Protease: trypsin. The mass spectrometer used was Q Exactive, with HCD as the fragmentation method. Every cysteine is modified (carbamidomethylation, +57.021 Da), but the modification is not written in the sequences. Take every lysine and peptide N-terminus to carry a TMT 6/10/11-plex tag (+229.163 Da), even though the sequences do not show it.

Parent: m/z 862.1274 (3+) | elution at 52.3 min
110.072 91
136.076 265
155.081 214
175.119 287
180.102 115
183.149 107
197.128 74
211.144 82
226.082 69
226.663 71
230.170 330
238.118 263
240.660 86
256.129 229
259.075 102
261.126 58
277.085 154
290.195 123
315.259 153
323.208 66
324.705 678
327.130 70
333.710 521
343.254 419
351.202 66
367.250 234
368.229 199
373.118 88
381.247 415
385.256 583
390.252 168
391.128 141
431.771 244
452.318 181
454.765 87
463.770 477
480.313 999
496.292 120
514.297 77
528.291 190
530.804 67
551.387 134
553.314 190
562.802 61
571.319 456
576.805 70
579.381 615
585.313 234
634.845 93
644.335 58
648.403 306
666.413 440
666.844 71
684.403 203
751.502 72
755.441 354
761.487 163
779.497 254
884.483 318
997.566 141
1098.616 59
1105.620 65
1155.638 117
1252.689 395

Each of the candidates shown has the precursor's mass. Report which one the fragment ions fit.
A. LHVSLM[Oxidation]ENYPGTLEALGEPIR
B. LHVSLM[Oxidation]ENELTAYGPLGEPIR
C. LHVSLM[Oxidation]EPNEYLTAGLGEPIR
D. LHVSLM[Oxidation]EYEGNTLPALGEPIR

Answer: A
Matches (b and y ions) = 24 for A, 17 for B, 16 for C and 17 for D.

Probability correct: 0.99
Assignments: 110.072: H immonium; 136.076: Y immonium; 155.081: internal PG; 175.119: y1; 183.149: internal PI-CO; 211.144: internal PI; 230.170: tag ion; 238.118: internal PGT-H2O; 240.660: b2²⁺; 256.129: internal PGT; 259.075: internal M[Oxidation]E-H2O; 261.126: internal LM[Oxidation]; 277.085: internal M[Oxidation]E; 290.195: b3²⁺; 315.259: a1; 324.705: b4-H2O²⁺; 333.710: b4²⁺; 343.254: b1; 368.229: y3-NH3; 373.118: internal M[Oxidation]EN-H2O; 381.247: b5-H2O²⁺; 385.256: y3; 390.252: b5²⁺; 391.128: internal M[Oxidation]EN; 452.318: a2; 454.765: b6-H2O²⁺; 463.770: b6²⁺; 480.313: b2; 496.292: y4-H2O; 514.297: y4; 528.291: b7²⁺; 551.387: a3; 553.314: y5-H2O; 571.319: y5; 576.805: b8-NH3²⁺; 579.381: b3; 585.313: b8²⁺; 648.403: b4-H2O; 666.413: b4; 666.844: b9²⁺; 684.403: y6; 751.502: a5; 755.441: y7; 761.487: b5-H2O; 779.497: b5; 884.483: y8; 997.566: y9; 1098.616: y10; 1105.620: b8-CH4SO; 1155.638: y11; 1252.689: y12